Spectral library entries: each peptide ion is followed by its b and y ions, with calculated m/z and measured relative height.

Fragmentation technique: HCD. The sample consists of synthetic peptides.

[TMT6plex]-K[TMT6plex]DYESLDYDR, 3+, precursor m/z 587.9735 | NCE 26
1175.4851 1 (y9), 1060.4581 20 (y8), 897.3948 3 (y7), 794.4008 82 (b9++), 768.3522 7 (y6), 736.8873 7 (b8++), 681.3203 2 (y5), 655.3557 100 (b7++), 597.8422 5 (b6++), 568.2361 2 (y4)
541.3001 5 (b5++), 497.7841 14 (b4++), 453.2092 44 (y3), 433.2628 5 (b3++), 351.7312 59 (b2++), 294.2177 4 (b1++), 175.1190 39 (y1)

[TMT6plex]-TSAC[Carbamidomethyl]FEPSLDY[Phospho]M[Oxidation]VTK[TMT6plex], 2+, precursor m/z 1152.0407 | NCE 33
1580.6542 2 (b11), 1378.6527 21 (y9), 1337.6245 15 (b10), 1222.5975 8 (b9), 1194.5679 4 (y7), 1109.5134 8 (b8), 1022.4814 4 (b7), 966.4569 11 (y5), 925.4287 100 (b6), 796.3861 24 (b5)
723.4272 3 (y4), 689.8300 2 (y9++), 649.3177 28 (b4), 576.3918 12 (y3), 489.2870 27 (b3), 477.3234 33 (y2), 418.2499 17 (b2), 376.2757 51 (y1), 331.2179 20 (b1)

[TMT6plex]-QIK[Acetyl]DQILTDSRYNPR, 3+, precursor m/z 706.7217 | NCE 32
1326.7467 2 (b9), 997.5880 2 (b6), 923.9966 2 (b13++), 884.5039 3 (b5), 824.4261 1 (y13++), 792.4111 1 (y6), 756.4453 6 (b4), 707.3930 100 (b10++), 681.8599 7 (y11++), 641.4184 2 (b3)
549.2780 1 (y4), 471.3128 1 (b2), 396.7092 16 (y6++), 378.7263 1 (b4++), 358.2288 2 (b1), 321.2128 1 (b3++), 272.1717 1 (y2), 175.1190 1 (y1)